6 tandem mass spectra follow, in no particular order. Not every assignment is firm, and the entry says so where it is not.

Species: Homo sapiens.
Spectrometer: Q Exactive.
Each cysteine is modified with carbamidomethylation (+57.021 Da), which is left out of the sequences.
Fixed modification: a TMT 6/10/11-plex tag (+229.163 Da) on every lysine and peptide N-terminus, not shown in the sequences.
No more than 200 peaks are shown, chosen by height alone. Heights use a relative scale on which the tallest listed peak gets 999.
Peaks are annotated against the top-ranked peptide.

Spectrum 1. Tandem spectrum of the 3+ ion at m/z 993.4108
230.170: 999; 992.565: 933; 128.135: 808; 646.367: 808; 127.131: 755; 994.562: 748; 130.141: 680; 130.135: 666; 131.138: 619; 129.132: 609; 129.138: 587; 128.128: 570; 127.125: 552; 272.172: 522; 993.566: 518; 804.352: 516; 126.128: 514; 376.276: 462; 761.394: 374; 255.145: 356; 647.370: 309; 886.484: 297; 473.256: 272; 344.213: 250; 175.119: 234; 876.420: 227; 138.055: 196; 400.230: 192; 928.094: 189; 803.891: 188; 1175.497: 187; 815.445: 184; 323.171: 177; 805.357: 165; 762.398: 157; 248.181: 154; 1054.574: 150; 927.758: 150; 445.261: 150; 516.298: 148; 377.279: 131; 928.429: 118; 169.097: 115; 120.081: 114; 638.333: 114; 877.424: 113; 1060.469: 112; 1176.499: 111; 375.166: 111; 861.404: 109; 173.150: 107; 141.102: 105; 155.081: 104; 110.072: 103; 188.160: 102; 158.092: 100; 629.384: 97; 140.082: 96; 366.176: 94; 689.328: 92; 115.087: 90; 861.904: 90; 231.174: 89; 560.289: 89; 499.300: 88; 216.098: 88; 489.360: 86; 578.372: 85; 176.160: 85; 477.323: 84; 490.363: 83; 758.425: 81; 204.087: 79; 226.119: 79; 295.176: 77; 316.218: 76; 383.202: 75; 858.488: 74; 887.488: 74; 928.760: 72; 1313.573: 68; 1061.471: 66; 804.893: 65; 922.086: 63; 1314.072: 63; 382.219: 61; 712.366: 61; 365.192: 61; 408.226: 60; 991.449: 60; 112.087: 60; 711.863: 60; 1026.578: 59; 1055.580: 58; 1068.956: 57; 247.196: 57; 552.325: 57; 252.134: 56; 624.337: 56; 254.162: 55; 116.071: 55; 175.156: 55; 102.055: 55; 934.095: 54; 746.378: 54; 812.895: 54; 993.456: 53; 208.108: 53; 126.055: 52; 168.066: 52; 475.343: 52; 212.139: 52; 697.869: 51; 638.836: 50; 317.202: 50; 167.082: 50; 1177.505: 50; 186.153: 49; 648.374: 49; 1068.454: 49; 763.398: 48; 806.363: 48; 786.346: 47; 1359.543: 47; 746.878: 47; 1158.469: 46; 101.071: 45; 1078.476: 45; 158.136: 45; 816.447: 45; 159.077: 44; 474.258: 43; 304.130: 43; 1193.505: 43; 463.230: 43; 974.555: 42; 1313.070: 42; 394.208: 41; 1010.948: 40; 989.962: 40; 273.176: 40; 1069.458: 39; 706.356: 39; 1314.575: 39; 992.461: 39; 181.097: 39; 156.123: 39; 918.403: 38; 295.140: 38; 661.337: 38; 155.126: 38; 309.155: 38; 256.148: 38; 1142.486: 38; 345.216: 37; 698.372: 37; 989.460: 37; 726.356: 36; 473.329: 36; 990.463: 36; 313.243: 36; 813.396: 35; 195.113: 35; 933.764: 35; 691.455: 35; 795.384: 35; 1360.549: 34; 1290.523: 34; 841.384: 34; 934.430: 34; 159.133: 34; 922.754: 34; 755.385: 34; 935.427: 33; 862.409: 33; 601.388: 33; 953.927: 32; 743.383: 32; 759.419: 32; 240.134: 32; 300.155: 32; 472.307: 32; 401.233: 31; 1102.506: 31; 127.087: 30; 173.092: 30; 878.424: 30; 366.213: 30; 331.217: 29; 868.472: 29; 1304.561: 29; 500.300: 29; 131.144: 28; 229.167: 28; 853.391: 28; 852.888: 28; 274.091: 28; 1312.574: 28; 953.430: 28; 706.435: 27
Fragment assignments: none made
Best candidate: unidentified
Measured neutral mass: 2977.211 Da

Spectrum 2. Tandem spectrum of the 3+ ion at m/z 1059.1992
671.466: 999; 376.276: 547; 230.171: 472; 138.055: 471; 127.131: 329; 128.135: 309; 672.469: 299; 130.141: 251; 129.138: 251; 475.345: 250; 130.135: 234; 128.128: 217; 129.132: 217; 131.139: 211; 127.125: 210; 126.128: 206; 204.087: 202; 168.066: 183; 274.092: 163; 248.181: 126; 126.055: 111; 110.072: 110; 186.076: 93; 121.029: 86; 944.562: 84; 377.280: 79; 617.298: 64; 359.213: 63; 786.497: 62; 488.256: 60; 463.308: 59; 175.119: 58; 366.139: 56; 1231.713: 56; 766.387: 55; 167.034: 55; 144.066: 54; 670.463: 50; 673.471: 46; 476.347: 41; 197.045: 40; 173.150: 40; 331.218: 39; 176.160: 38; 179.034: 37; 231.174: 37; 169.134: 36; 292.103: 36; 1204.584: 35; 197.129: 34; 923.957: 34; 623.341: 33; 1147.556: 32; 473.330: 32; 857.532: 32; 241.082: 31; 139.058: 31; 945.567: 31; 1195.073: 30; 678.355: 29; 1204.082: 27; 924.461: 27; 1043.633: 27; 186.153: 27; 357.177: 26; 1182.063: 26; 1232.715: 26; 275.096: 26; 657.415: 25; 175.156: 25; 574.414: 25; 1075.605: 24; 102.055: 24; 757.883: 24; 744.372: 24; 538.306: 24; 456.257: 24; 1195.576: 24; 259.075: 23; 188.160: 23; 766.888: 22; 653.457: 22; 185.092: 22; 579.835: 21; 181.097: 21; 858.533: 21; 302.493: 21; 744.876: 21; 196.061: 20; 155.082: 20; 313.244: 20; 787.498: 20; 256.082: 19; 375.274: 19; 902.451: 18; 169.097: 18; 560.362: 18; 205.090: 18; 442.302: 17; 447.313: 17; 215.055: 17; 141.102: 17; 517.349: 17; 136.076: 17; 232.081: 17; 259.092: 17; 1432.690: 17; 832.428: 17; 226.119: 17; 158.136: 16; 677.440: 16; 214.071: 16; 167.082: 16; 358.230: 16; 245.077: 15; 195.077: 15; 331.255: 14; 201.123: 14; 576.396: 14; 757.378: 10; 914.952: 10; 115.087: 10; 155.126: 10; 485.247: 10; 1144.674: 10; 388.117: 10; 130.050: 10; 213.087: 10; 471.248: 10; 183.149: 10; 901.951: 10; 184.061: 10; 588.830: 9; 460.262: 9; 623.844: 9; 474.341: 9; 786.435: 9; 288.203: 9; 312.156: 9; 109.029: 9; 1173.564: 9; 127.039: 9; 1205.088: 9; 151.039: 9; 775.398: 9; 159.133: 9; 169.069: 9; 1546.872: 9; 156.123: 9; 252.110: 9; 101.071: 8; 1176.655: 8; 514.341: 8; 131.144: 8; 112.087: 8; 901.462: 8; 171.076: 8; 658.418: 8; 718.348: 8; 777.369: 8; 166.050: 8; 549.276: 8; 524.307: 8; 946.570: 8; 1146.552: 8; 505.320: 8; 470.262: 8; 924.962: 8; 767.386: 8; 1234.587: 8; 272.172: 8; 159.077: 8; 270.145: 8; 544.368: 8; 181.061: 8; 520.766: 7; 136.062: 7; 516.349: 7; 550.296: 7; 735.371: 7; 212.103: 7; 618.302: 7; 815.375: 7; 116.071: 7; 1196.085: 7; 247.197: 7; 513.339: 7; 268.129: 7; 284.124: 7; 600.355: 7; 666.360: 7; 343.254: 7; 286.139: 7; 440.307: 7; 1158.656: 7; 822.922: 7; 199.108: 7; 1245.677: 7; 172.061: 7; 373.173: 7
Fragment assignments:
ion	m/z
y1	376.276
y2	475.345
y3	574.414
y4	671.466
y5	786.497
y6	857.532
y7	944.562
y8	1043.633
y9	1144.674
y10	1231.713
b1	359.213
b2	488.256
b3	617.298
b4	718.348
b5	1075.605
b5²⁺	538.306
b10²⁺	815.375
y4-H2O	653.457
b7-H3PO4	1245.677
b7-H3PO4²⁺	623.341
b10-H3PO4²⁺	766.387
b11-H3PO4²⁺	822.922
b13-H3PO4²⁺	923.957
b19-H3PO4²⁺	1204.082
a1	331.218
a2	460.262
internal SA	159.077
internal PV-CO	169.134
internal DP-CO	185.092
internal PV	197.129
internal LS	201.123
internal DP	213.087
internal EE-H2O	241.082
internal EE	259.092
internal ADP	284.124
internal GDL	286.139
internal DPV	312.156
internal GDLS	373.173
imm E	102.055
tag ion	230.171
reporter	126.128
reporter	127.125
reporter	127.131
reporter	128.128
reporter	128.135
reporter	129.132
reporter	129.138
reporter	130.135
reporter	130.141
reporter	131.139
reporter	131.144
tag ion M+1	231.174
y1 M+1	377.280
y2 M+1	476.347
b3 M+1	618.302
b7-H3PO4²⁺ M+1	623.844
y4 M+1	672.469
y4 M+2	673.471
b10-H3PO4²⁺ M+1	766.888
b10-H3PO4²⁺ M+2	767.386
y5 M+1	787.498
y6 M+1	858.533
b13-H3PO4²⁺ M+1	924.461
b13-H3PO4²⁺ M+2	924.962
y7 M+1	945.567
y7 M+2	946.570
b19-H3PO4²⁺ M+1	1204.584
b19-H3PO4²⁺ M+2	1205.088
y10 M+1	1232.715
Best candidate: EEETKT[Phospho]SNGDLSDSTVSADPVVK
Match confidence: uncertain, 55%
Lower-ranked matches: EEETKTS[Phospho]NGDLSDSTVSADPVVK [uncertain, 45%]
Too few site-determining ions to place the modification firmly.
Measured neutral mass: 3174.576 Da

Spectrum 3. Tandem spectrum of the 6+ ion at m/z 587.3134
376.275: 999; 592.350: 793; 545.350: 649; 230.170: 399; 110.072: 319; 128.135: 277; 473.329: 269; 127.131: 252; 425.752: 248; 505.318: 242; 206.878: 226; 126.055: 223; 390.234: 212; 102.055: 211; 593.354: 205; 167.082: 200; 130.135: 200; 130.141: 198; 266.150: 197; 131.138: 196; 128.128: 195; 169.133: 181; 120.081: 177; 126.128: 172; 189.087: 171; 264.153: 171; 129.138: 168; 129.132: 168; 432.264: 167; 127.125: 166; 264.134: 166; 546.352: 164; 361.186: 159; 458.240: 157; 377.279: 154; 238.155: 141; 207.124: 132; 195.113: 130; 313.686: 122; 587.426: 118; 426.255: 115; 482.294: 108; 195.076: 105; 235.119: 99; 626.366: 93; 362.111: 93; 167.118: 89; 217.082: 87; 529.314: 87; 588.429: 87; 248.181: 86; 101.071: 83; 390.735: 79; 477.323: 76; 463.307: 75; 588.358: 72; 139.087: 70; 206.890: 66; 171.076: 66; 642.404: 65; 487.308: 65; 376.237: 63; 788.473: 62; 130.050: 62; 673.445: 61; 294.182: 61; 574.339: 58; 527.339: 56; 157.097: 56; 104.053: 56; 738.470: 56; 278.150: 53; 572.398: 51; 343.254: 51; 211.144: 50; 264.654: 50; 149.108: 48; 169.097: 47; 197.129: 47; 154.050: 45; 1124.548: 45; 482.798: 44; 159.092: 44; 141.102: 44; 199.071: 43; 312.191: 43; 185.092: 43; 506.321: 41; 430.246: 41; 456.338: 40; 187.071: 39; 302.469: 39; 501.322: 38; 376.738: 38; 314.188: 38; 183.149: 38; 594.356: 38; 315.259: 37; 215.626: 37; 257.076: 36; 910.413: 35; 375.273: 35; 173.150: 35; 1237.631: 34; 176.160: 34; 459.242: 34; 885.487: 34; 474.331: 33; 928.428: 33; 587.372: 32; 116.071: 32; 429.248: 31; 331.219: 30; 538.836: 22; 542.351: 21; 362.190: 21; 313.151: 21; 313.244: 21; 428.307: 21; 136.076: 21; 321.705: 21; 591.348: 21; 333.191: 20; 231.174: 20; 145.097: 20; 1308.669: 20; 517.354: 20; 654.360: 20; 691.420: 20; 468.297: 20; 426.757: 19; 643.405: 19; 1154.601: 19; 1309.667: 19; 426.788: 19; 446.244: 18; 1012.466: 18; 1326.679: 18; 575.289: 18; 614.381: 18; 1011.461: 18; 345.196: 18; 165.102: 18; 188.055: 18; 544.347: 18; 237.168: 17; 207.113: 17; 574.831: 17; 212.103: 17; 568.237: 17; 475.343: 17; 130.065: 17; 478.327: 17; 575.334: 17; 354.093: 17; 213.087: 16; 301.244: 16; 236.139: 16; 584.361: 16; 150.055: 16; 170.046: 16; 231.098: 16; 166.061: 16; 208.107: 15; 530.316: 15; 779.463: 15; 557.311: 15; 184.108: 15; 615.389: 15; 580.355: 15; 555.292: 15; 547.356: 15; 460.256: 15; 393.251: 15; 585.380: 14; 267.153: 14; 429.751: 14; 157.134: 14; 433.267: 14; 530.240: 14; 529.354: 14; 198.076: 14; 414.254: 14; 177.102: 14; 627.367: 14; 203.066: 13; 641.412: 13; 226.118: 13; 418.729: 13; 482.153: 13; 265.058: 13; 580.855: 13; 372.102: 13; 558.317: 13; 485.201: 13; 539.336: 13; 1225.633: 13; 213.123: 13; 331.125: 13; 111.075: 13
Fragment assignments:
ion	m/z
y1	376.275
y2	505.318
y3	592.350
y4	691.420
y5	788.473
y8²⁺	575.289
b1	331.219
b2	432.264
b3	545.350
b4	642.404
b5	779.463
b5²⁺	390.234
b6²⁺	425.752
b7²⁺	482.294
b8²⁺	538.836
y2-H2O	487.308
y3-H2O	574.339
y6-H3PO4²⁺	429.248
y9-H3PO4²⁺	574.831
b2-H2O	414.254
b3-H2O	527.339
b9-H2O²⁺	580.355
a3	517.354
internal AP-CO	141.102
internal PP-CO	167.118
internal AP	169.097
internal PV-CO	169.133
internal IP-CO	183.149
internal PN-CO	184.108
internal GE	187.071
internal SE-CO	189.087
internal PP	195.113
internal PV	197.129
internal SE-H2O	199.071
internal PH-CO	207.124
internal IP	211.144
internal PN	212.103
internal ET-H2O	213.087
internal SE	217.082
internal ET	231.098
internal PH	235.119
internal PS[Phospho]	265.058
internal APP	266.150
internal TIP-H2O	294.182
internal TIP	312.191
internal PPS[Phospho]	362.111
internal PNSGE	485.201
internal LTWR	557.311
imm E	102.055
imm H	110.072
imm W	159.092
tag ion	230.170
reporter	126.128
reporter	127.125
reporter	127.131
reporter	128.128
reporter	128.135
reporter	129.132
reporter	129.138
reporter	130.135
reporter	130.141
reporter	131.138
imm H M+1	111.075
tag ion M+1	231.174
internal APP M+1	267.153
y1 M+1	377.279
b5²⁺ M+1	390.735
b6²⁺ M+1	426.255
b6²⁺ M+2	426.757
y6-H3PO4²⁺ M+1	429.751
b2 M+1	433.267
b7²⁺ M+1	482.798
y2 M+1	506.321
b8²⁺ M+1	539.336
b3 M+1	546.352
b3 M+2	547.356
y9-H3PO4²⁺ M+1	575.334
b9-H2O²⁺ M+1	580.855
y3 M+1	593.354
y3 M+2	594.356
b4 M+1	643.405
Best candidate: TTIPHALLTWRPNSGETAPPPPS[Phospho]PVSEK
Match confidence: favoured, 70%
Lower-ranked matches: TTIPHALLTWRPNS[Phospho]GETAPPPPSPVSEK [outside chance, 15%]; TTIPHALLTWRPNSGET[Phospho]APPPPSPVSEK [outside chance, 10%]; TTIPHALLT[Phospho]WRPNSGETAPPPPSPVSEK [outside chance, 5%]
Too few site-determining ions to place the modification firmly.
Measured neutral mass: 3517.837 Da

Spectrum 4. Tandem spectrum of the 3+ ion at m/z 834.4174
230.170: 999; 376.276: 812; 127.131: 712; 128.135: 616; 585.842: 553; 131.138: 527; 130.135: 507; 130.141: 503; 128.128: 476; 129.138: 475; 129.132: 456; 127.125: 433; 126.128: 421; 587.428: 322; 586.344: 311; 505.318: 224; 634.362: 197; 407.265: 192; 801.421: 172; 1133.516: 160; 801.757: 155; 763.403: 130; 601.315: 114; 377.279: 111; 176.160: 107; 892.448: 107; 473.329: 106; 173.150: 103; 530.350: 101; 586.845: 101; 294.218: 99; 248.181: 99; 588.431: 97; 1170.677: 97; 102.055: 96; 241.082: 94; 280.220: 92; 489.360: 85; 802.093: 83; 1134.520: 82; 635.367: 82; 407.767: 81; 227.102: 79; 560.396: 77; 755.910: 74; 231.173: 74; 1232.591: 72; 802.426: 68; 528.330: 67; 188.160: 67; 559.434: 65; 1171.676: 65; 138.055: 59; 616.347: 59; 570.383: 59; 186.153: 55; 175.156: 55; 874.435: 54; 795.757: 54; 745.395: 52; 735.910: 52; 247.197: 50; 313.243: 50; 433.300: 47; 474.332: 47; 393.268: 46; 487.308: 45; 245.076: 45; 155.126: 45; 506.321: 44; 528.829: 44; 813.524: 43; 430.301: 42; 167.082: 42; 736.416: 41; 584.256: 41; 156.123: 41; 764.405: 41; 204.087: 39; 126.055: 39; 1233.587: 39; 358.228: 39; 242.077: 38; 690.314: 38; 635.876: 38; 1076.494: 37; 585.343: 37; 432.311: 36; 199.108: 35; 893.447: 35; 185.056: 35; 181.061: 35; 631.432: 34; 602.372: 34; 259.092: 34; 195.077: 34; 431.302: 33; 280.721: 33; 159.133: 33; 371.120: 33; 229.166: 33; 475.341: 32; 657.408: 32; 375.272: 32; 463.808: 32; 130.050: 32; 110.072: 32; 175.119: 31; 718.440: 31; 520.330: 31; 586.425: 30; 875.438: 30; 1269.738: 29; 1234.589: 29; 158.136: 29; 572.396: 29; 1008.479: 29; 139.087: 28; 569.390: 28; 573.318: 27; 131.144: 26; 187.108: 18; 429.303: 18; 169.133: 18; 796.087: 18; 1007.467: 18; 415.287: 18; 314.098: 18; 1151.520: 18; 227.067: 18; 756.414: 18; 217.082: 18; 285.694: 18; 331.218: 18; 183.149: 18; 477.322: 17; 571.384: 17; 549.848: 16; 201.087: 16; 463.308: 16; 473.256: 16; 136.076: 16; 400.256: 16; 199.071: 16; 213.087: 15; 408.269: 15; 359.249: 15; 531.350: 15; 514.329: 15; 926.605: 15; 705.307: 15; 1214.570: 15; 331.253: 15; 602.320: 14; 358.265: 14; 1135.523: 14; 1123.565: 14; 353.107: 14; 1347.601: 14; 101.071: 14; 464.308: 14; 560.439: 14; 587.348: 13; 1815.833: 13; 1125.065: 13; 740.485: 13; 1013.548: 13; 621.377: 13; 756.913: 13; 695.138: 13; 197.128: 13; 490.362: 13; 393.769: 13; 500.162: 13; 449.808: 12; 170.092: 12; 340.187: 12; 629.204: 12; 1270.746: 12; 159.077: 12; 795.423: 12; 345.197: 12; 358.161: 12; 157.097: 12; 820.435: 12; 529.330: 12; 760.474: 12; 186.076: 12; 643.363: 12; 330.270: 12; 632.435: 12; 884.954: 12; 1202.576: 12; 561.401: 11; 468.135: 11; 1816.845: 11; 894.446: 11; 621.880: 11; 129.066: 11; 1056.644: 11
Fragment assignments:
ion	m/z
y1	376.276
y2	505.318
y3	634.362
y4	763.403
y5	892.448
y6	1007.467
b1	587.428
b1²⁺	294.218
b3	813.524
b3²⁺	407.265
b4	926.605
b4²⁺	463.808
b5²⁺	528.330
b6	1170.677
b6²⁺	585.842
b7	1269.738
y1-H2O	358.265
y1-NH3	359.249
y2-H2O	487.308
y3-H2O	616.347
y4-H2O	745.395
y5-H2O	874.435
y7-H3PO4	1076.494
y8-H3PO4	1133.516
y9-H3PO4	1232.591
y10-H3PO4	1347.601
y14-H3PO4	1815.833
b10-H3PO4²⁺	755.910
b11-H3PO4²⁺	820.435
b12-H3PO4²⁺	884.954
a1	559.434
parent-H3PO4³⁺	801.421
internal VG	157.097
internal PE-CO	199.108
internal ED-CO	217.082
internal ED-H2O	227.067
internal PE	227.102
internal EE-H2O	241.082
internal ED	245.076
internal EE	259.092
internal PEI	340.187
internal IED	358.161
internal PEIED	584.256
imm E	102.055
tag ion	230.170
reporter	126.128
reporter	127.125
reporter	127.131
reporter	128.128
reporter	128.135
reporter	129.132
reporter	129.138
reporter	130.135
reporter	130.141
reporter	131.138
reporter	131.144
tag ion M+1	231.173
y1 M+1	377.279
b3²⁺ M+1	407.767
b3²⁺ M+2	408.269
b4²⁺ M+1	464.308
y2 M+1	506.321
b5²⁺ M+1	528.829
b5²⁺ M+2	529.330
a1 M+1	560.439
b6²⁺ M+1	586.344
b6²⁺ M+2	586.845
b6²⁺ M+3	587.348
b1 M+1	588.431
y3 M+1	635.367
b10-H3PO4²⁺ M+1	756.414
b10-H3PO4²⁺ M+2	756.913
y4 M+1	764.405
parent-H3PO4³⁺ M+1	801.757
parent-H3PO4³⁺ M+2	802.093
parent-H3PO4³⁺ M+3	802.426
y5-H2O M+1	875.438
y5 M+1	893.447
y5 M+2	894.446
y6 M+1	1008.479
y8-H3PO4 M+1	1134.520
y8-H3PO4 M+2	1135.523
b6 M+1	1171.676
y9-H3PO4 M+1	1233.587
y9-H3PO4 M+2	1234.589
b7 M+1	1270.746
y14-H3PO4 M+1	1816.845
Best candidate: KPEIEDVGS[Phospho]DEEEEK via the M+1 peak
Match confidence: secure, 99%
Measured neutral mass: 2500.230 Da (M+1 peak)

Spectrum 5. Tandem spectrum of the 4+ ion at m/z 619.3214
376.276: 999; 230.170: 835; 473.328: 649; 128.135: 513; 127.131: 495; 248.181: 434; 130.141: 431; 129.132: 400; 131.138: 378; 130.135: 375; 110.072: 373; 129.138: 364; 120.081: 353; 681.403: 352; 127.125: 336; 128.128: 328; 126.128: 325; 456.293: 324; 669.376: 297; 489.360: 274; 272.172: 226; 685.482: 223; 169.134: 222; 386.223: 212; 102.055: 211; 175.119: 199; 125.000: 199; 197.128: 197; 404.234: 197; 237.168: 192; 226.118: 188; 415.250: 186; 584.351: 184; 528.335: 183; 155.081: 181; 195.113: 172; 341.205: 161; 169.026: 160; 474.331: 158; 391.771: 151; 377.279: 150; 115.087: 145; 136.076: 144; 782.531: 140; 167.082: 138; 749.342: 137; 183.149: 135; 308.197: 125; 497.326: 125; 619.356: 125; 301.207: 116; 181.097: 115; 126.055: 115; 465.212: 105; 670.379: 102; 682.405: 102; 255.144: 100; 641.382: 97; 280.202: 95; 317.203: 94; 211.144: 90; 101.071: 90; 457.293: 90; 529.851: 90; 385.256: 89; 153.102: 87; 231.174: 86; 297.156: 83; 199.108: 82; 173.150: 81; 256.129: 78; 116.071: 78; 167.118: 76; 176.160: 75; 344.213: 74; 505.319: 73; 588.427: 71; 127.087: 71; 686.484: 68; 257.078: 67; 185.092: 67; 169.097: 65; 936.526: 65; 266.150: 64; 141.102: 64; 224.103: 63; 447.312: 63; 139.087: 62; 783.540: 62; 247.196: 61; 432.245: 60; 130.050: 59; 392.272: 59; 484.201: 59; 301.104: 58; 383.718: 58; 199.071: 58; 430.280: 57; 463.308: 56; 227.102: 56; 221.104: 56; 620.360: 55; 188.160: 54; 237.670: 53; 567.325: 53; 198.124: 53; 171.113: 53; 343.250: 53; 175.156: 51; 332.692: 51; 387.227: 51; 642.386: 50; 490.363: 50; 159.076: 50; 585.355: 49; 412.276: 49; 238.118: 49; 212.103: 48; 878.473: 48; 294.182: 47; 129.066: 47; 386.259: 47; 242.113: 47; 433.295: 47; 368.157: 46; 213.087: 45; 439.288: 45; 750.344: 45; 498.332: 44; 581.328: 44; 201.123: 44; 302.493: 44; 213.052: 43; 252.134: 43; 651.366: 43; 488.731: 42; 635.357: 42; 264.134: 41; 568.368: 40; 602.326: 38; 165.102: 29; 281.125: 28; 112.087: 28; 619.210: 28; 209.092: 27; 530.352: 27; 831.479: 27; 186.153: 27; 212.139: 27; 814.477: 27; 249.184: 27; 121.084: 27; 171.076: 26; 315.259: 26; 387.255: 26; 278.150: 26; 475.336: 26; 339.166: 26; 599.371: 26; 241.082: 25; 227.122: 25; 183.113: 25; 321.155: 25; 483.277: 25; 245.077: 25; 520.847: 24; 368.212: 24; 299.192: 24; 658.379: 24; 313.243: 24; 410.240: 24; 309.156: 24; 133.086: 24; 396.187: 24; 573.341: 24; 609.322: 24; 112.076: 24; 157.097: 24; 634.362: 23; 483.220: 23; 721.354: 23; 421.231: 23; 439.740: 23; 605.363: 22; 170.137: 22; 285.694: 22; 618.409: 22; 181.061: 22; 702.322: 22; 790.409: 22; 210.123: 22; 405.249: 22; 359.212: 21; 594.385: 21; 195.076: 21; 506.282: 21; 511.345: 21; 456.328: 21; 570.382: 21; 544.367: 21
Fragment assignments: none made
Best candidate: no reliable match
Measured neutral mass: 2473.256 Da

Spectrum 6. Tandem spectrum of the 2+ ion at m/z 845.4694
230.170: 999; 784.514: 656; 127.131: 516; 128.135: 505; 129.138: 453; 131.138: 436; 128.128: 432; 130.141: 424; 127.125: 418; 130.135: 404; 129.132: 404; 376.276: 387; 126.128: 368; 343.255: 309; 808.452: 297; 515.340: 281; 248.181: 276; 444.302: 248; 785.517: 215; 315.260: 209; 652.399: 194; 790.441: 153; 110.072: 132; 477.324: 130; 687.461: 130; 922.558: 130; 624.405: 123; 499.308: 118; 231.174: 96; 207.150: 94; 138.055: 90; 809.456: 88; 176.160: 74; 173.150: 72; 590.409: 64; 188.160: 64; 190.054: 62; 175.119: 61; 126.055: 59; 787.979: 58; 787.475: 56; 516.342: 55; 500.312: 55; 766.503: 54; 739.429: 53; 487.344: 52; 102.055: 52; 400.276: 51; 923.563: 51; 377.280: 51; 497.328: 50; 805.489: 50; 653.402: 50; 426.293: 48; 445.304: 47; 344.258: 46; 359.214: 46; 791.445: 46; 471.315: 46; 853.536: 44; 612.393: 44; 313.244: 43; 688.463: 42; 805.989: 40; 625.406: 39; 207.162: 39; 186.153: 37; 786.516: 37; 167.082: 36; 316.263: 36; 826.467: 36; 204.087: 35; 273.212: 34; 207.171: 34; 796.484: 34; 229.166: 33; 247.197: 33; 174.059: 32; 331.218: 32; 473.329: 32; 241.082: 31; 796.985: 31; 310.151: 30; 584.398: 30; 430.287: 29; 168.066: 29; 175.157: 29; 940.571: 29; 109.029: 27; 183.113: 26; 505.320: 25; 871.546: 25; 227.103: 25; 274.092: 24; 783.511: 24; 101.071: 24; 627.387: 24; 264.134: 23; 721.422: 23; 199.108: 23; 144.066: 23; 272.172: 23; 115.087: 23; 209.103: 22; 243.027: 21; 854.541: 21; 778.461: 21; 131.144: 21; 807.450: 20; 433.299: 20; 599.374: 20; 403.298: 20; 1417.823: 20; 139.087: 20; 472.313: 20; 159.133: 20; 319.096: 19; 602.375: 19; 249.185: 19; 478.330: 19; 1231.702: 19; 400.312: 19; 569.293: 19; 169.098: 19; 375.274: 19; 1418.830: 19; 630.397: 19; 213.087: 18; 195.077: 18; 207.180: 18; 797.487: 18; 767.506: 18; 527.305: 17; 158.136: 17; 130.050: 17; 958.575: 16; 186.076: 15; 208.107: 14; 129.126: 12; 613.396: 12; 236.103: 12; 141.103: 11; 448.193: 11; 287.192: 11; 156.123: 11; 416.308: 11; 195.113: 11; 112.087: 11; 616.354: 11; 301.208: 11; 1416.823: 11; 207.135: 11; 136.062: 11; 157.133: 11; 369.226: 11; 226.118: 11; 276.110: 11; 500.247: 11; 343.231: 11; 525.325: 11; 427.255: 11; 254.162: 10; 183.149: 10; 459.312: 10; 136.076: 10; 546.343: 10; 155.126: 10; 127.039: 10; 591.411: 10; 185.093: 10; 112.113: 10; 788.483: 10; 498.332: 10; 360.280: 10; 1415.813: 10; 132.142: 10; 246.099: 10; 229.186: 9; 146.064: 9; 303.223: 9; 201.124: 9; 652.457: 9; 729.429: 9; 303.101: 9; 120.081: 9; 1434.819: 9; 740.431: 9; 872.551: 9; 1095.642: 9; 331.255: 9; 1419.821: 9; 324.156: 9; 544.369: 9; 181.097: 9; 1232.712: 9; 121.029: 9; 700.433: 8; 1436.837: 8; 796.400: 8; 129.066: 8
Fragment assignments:
ion	m/z
y1	376.276
y2	477.324
y3	590.409
y4	687.461
y5	784.514
b1	343.255
b2	444.302
b3	515.340
b4	652.399
b5	739.429
y2-H2O	459.312
y5-H2O	766.503
y6-H3PO4	853.536
y7-H3PO4	940.571
b2-H2O	426.293
b3-H2O	497.328
b5-H2O	721.422
b6-H3PO4	808.452
a1	315.260
a2	416.308
a3	487.344
a4	624.405
parent-H3PO4²⁺	796.484
internal PP	195.113
internal AH	209.103
internal TAH	310.151
imm H	110.072
tag ion	230.170
reporter	126.128
reporter	127.125
reporter	127.131
reporter	128.128
reporter	128.135
reporter	129.126
reporter	129.132
reporter	129.138
reporter	130.135
reporter	130.141
reporter	131.138
reporter	131.144
reporter M+1	132.142
tag ion M+1	231.174
a1 M+1	316.263
b1 M+1	344.258
y1 M+1	377.280
b2 M+1	445.304
y2 M+1	478.330
b3-H2O M+1	498.332
b3 M+1	516.342
y3 M+1	591.411
a4 M+1	625.406
b4 M+1	653.402
y4 M+1	688.463
b5 M+1	740.431
y5-H2O M+1	767.506
y5 M+1	785.517
y5 M+2	786.516
parent-H3PO4²⁺ M+1	796.985
parent-H3PO4²⁺ M+2	797.487
b6-H3PO4 M+1	809.456
y6-H3PO4 M+1	854.541
Best candidate: ITAHSS[Phospho]PPLTK
Match confidence: secure, 98%
Measured neutral mass: 1688.924 Da